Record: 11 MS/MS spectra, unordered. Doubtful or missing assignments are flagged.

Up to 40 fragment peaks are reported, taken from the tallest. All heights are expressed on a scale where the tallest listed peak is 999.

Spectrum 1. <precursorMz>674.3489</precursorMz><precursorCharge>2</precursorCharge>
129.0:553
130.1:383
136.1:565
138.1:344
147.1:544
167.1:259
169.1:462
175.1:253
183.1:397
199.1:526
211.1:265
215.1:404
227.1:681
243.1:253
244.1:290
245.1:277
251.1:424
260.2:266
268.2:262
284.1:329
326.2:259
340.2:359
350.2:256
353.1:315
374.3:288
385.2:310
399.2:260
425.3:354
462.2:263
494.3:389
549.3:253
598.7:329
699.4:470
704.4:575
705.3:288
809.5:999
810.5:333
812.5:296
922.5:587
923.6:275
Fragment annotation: nothing assigned
Potential peptides: not identified

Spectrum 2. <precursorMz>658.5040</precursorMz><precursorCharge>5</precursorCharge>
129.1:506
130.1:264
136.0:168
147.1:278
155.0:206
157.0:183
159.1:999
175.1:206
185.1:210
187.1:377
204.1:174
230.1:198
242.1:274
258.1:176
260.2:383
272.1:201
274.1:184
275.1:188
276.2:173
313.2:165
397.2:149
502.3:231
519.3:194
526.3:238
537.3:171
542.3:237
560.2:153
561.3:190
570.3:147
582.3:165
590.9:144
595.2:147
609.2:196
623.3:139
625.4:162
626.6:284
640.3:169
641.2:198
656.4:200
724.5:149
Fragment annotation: nothing assigned
Potential peptides: unassigned

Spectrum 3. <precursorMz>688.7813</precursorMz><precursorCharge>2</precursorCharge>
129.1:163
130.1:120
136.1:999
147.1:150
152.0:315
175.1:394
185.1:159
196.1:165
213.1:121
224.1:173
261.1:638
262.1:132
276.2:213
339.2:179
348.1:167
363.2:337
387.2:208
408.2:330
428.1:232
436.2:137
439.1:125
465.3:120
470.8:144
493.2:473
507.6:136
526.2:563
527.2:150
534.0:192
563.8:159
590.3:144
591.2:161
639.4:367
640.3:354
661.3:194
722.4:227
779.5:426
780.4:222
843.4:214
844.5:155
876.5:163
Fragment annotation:
y1 +R: 175.1
y2 +T: 276.2
y3 +S: 363.2
y4 +Y: 526.2
y5 +I: 639.4
y7 +GM[Oxidation]: 843.4
y8(2+) +P: 470.8
b2 +[Ammonia-loss]-QT: 213.1
b6: 591.2
b2-NH3: 196.1
b4-H3PO4: 339.2
b5-H3PO4: 436.2
b6-H3PO4: 493.2
a2: 185.1
y10-H3PO4(2+) or b5: 534.0
immonium Y: 136.1
y4 13C: 527.2
Potential peptides:
1. [Ammonia-loss]-QTGS[Phospho]PGM[Oxidation]IYSTR | 98%

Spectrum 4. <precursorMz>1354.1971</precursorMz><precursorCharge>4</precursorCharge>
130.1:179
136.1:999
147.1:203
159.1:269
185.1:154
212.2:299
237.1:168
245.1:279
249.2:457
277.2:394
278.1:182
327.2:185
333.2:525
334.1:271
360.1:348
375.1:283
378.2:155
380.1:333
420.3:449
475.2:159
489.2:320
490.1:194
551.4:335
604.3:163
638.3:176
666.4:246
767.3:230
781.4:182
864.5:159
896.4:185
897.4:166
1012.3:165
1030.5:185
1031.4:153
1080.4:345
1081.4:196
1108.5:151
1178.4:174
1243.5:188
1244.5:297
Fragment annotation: nothing assigned
Potential peptides: unassigned

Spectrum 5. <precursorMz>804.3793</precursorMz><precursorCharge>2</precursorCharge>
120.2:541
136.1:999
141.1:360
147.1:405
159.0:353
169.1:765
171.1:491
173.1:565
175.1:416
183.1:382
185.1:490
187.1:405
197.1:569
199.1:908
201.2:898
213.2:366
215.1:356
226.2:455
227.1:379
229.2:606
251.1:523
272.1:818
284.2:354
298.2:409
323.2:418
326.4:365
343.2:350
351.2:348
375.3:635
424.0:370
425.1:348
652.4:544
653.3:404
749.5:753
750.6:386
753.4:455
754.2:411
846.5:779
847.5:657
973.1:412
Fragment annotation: nothing assigned
Potential peptides: no peptide assigned

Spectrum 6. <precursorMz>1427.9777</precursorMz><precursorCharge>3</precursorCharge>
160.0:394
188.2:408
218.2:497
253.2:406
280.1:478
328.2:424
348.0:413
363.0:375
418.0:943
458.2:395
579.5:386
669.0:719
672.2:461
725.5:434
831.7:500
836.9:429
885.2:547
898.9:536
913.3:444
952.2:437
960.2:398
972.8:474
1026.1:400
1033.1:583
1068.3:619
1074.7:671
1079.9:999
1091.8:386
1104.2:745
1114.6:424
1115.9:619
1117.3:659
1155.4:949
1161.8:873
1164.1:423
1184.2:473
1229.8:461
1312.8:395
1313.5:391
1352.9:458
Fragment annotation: nothing assigned
Potential peptides: no reliable match

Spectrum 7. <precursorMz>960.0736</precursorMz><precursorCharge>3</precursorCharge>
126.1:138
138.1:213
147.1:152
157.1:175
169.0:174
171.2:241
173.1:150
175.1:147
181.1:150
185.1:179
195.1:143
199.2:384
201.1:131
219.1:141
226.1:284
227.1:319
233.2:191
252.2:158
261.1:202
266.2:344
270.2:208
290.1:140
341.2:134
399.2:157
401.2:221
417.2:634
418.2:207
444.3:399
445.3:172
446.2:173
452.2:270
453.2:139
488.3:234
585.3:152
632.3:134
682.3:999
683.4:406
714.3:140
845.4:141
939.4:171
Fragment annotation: nothing assigned
Potential peptides: none found

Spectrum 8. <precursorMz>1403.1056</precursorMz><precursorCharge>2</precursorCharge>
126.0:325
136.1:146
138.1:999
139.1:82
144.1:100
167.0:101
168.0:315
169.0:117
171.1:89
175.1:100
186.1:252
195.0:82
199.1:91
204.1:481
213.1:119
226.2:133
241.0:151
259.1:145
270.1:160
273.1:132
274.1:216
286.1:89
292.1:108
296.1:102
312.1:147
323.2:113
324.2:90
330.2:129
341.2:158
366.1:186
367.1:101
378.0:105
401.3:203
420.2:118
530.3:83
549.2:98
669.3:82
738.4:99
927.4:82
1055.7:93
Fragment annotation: nothing assigned
Potential peptides: not identified

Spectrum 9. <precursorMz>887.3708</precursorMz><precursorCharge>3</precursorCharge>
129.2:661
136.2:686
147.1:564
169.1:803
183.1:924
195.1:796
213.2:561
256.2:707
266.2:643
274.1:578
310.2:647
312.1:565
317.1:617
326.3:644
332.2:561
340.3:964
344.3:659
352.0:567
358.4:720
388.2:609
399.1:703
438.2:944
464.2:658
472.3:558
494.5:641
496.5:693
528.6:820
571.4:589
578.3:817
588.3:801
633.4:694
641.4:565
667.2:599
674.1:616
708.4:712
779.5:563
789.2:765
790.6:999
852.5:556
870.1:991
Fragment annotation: nothing assigned
Potential peptides: unidentified

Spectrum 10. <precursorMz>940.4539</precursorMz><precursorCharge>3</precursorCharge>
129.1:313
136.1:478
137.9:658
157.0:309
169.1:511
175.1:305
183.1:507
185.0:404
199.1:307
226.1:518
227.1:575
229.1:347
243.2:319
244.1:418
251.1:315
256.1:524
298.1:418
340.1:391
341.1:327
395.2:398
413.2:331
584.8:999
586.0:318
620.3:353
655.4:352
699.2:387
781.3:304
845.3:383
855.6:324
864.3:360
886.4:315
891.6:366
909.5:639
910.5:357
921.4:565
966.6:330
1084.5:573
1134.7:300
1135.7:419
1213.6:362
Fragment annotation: nothing assigned
Potential peptides: no peptide assigned

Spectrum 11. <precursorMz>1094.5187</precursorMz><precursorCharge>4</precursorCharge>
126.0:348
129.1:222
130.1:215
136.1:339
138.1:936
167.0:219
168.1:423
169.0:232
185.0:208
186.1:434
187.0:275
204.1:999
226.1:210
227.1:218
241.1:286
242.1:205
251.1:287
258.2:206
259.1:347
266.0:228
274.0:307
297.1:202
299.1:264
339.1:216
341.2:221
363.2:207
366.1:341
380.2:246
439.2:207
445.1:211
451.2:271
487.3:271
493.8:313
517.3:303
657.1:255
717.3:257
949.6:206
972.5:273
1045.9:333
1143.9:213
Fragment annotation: nothing assigned
Potential peptides: no peptide assigned

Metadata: The sample material stems from Mus musculus. Data acquired on Orbitrap Fusion Lumos. Fragment tolerance: 0.5 m/z.